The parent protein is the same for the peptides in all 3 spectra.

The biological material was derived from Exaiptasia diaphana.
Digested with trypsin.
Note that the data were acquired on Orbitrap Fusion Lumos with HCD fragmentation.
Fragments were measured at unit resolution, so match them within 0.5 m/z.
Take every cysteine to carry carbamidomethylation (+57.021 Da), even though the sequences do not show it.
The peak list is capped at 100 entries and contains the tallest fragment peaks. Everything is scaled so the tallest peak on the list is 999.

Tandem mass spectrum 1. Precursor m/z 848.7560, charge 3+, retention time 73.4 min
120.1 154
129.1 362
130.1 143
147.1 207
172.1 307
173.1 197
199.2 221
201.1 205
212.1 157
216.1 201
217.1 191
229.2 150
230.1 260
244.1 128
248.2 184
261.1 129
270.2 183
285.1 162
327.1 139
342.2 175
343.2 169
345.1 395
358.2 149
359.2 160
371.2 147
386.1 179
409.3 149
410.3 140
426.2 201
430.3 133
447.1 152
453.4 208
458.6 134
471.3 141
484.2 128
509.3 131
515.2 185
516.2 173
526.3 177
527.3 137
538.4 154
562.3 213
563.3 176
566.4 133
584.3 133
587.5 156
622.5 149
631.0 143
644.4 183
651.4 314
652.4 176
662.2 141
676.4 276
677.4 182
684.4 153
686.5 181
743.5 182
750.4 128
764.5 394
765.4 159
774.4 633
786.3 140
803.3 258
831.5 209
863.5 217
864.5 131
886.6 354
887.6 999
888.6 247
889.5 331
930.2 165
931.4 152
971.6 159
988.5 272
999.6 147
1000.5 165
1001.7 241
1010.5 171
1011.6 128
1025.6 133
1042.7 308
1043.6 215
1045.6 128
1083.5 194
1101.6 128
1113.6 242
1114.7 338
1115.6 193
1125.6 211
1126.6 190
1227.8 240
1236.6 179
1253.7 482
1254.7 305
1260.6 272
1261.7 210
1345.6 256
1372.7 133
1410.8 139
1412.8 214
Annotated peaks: 120.1 imm. F, 129.1 y_1-H2O, 147.1 y_1, 172.1 b_4(2+), 212.1 b_3-H2O, 230.1 b_3, 484.2 y_4, 587.5 y_10(2+), 631.0 y_11(2+), 644.4 y_5, 743.5 y_6, 930.2 y_16(2+), 971.6 y_8, 1025.6 b_10-H2O or y_9-NH3, 1042.7 y_9, 1101.6 y_19(2+), 1260.6 y_11, 1261.7 y_11 M+1
Best match: AASLNDNPIFIQSMADIVCSHLK
Probability correct: 99%

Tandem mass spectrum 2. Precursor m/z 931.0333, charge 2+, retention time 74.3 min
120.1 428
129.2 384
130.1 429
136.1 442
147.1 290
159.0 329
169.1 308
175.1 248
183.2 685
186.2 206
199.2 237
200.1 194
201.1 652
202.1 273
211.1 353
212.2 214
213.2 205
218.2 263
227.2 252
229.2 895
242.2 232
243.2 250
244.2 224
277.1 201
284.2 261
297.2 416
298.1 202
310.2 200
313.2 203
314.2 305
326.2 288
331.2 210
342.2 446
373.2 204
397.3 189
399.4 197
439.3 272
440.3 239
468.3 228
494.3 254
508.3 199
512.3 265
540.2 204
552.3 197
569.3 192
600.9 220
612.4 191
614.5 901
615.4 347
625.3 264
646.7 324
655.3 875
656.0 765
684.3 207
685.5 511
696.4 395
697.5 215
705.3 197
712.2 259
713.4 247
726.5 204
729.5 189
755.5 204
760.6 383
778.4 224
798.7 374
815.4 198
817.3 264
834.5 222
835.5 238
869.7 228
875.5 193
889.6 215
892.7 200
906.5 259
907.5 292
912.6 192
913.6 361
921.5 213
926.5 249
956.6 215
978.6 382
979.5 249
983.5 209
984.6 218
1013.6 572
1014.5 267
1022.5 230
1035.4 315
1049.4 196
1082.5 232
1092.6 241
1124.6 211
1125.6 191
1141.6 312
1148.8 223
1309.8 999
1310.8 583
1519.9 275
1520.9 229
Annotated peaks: 129.2 y_1-H2O, 147.1 y_1, 159.0 imm. W, 201.1 a_2, 211.1 b_2-H2O, 218.2 y_2, 229.2 b_2, 313.2 y_3-H2O, 314.2 a_3, 331.2 y_3, 342.2 b_3, 439.3 b_4, 552.3 b_5, 614.5 y_5, 615.4 y_5 M+1, 655.3 y_12(2+), 685.5 y_6, 712.2 y_13(2+), 760.6 y_14(2+), 798.7 y_7, 926.5 y_8, 1013.6 y_9, 1014.5 y_9 M+1, 1124.6 y_10-NH3, 1125.6 y_10-NH3 M+1, 1141.6 y_10, 1309.8 y_12, 1310.8 y_12 M+1, 1519.9 y_14, 1520.9 y_14 M+1
Best match: DLIPLPAQSQLAPWIAK
Probability correct: 99%

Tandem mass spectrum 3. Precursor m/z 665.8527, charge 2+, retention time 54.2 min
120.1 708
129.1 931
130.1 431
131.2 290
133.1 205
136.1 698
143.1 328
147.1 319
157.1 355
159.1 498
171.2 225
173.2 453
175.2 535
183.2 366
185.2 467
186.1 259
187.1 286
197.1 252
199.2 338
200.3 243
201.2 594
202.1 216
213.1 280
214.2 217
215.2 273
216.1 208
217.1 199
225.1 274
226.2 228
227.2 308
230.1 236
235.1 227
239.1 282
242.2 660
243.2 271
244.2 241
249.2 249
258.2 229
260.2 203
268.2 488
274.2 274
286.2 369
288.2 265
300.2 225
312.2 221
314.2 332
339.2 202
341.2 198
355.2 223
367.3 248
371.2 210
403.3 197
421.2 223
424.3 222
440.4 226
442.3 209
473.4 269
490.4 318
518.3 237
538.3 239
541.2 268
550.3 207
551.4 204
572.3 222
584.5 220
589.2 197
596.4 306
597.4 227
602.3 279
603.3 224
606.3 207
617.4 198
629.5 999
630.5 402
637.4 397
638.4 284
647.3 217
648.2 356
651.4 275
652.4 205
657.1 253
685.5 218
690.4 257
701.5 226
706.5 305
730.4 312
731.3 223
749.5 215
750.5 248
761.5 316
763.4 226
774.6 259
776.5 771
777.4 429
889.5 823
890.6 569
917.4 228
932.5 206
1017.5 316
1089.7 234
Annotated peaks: 120.1 imm. F, 157.1 y_1-H2O, 173.2 a_2, 175.2 y_1, 183.2 b_2-H2O, 201.2 b_2, 274.2 y_2, 286.2 a_3, 314.2 b_3, 403.3 y_3, 424.3 b_4-H2O, 442.3 b_4, 538.3 b_5-NH3, 629.5 y_5, 630.5 y_5 M+1, 657.1 precursor-H2O(2+), 776.5 y_6, 777.4 y_6 M+1, 889.5 y_7, 890.6 y_7 M+1, 1017.5 y_8
Best match: AELQLFPEEVR
Probability correct: 99%

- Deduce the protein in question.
  Ferrochelatase (A0A913WWH1).

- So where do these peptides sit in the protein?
  DLIPLPAQSQLAPWIAK (75-91), AELQLFPEEVR (221-231), AASLNDNPIFIQSMADIVCSHLK (346-368).

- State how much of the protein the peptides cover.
  Of 402 residues, they cover 51 (13%).